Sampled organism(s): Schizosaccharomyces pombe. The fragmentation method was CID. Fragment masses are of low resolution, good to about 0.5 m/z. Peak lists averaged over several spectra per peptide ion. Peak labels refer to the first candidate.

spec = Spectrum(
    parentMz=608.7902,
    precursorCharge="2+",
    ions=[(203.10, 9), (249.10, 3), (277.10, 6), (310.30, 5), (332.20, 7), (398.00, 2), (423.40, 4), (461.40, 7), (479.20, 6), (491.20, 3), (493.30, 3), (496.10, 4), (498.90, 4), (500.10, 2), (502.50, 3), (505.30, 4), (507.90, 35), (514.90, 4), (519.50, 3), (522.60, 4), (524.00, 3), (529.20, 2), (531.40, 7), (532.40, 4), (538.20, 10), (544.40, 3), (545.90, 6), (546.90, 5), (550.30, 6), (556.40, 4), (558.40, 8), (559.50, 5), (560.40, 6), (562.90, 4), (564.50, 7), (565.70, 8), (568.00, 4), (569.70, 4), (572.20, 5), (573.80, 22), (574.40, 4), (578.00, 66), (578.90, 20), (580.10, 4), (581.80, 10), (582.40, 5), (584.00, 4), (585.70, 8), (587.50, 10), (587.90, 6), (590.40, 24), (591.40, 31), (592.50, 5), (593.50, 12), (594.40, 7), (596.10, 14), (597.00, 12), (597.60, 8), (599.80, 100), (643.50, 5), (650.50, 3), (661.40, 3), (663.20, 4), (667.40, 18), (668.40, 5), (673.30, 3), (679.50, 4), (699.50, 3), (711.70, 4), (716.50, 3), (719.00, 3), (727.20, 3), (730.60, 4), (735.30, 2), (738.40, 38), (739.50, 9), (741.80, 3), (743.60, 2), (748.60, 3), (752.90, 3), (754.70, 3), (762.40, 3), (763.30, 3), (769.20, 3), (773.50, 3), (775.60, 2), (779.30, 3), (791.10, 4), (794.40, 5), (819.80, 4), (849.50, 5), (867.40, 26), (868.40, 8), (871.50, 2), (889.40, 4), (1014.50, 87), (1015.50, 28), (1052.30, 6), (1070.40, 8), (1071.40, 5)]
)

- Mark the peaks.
  310.30 [y2], 423.40 [y3], 538.20 [y4], 667.40 [y5], 738.40 [y6], 867.40 [y7], 1014.50 [y8], 507.90 [y8²⁺], 558.40 [y9²⁺], 203.10 [b2], 479.20 [b4], 550.30 [b5], 794.40 [b7], 1070.40 [b9], 332.20 [b3-H2O], 889.40 [b8-H2O], 599.80 [precursor-H2O²⁺], 668.40 [y5 13C], 739.50 [y6 13C], 868.40 [y7 13C], 1015.50 [y8 13C], 1071.40 [b9 13C]

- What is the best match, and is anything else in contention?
  * TTFEAEDLYK [99%]

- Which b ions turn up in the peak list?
  b2, b4, b5, b7 and b9.